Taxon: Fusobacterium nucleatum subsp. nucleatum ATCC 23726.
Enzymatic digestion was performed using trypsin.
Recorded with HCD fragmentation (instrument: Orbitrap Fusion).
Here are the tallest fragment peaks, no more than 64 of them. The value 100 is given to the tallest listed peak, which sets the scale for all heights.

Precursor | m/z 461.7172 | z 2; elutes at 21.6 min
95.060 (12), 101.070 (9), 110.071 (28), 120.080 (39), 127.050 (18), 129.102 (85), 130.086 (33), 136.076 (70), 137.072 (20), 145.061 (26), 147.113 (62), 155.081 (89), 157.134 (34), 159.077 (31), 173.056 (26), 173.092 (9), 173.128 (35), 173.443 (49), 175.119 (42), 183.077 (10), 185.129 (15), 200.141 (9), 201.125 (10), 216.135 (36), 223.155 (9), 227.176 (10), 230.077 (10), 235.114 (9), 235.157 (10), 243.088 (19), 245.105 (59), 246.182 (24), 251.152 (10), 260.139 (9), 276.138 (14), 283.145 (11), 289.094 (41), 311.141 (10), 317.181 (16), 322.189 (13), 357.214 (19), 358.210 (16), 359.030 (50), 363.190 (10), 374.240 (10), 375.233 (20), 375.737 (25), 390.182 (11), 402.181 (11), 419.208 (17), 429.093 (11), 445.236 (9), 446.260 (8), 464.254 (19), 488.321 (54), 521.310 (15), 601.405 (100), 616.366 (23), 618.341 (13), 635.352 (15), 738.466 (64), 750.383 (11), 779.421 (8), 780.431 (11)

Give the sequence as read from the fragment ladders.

The precursor sits at m/z 461.7172 with charge 2+, so the neutral mass is 921.420 Da.

Series: y; read from: C-terminus; start: water plus a proton (19.018):
y1 147.113: +128.095 = K
y2 246.182: +99.069 = V
y3 374.240: +128.058 = Q
y4 521.310: +147.070 = F
y5 635.352: +114.042 = N
y6 750.383: +115.031 = D
Subtracting the last y ion from MH+: 172.04 = tentatively D + G, order unknown

From these steps alone: (172.04 Da)DNFQVK.

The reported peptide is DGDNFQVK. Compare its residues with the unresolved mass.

The gap of 172.04 is DG, calculated 172.048.
The whole peptide comes to 921.419 Da, against 921.420 measured.

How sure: high
Ions assigned: 101.07 is imm(Q), 120.08 is imm(F), 129.10 is y1-18, 130.09 is y1-17, 145.06 is a2, 147.11 is y1, 173.06 is b2, 246.18 is y2, 357.21 is y3-17, 374.24 is y3, 521.31 is y4, 635.35 is y5, 750.38 is y6